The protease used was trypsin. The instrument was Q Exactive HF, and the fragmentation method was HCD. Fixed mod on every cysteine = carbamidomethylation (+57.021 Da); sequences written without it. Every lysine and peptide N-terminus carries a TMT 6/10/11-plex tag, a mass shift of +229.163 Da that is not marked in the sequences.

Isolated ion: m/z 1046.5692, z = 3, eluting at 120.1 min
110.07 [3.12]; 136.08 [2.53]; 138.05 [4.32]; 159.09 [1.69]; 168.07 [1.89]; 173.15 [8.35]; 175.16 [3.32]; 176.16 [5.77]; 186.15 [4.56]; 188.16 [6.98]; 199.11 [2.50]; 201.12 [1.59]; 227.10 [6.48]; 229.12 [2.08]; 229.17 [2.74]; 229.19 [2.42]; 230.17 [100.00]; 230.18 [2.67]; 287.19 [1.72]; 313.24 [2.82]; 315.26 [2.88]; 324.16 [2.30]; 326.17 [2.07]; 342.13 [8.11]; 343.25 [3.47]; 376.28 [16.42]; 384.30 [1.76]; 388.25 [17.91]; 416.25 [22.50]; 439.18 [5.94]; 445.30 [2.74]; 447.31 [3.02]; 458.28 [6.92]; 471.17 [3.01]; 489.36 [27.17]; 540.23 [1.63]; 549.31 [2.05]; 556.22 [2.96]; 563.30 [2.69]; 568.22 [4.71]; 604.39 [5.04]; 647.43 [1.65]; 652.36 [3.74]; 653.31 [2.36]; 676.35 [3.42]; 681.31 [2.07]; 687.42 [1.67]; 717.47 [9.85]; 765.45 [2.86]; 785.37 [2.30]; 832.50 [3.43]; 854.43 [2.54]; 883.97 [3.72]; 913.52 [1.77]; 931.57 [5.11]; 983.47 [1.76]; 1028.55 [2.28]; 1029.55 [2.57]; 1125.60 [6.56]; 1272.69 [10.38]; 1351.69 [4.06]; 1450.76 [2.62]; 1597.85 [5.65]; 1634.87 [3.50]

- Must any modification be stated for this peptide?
  No, none to report.

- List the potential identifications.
  WPPEDEISKPEVPEDVDLDLK
Estimated confidence: 99%

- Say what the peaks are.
  376.28 = y1+ | 489.36 = y2+ | 604.39 = y3+ | 717.47 = y4+ | 832.50 = y5+ | 931.57 = y6+ | 1272.69 = y9+ | 1597.85 = y12+ | 416.25 = b1+ | 854.43 = b5+ | 983.47 = b6+ | 883.97 = b11++ | 388.25 = a1+ | 324.16 = int(PPE) | 326.17 = int(PEV) | 342.13 = int(PED) | 439.18 = int(PPED) | 471.17 = int(PEDE) | 556.22 = int(PEDVD) | 568.22 = int(PPEDE) | 681.31 = int(PPEDEI) | 687.42 = int(EISK) | 159.09 = immonium W | 230.17 = cleaved tag

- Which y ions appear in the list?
  y1, y2, y3, y4, y5, y6, y9 and y12.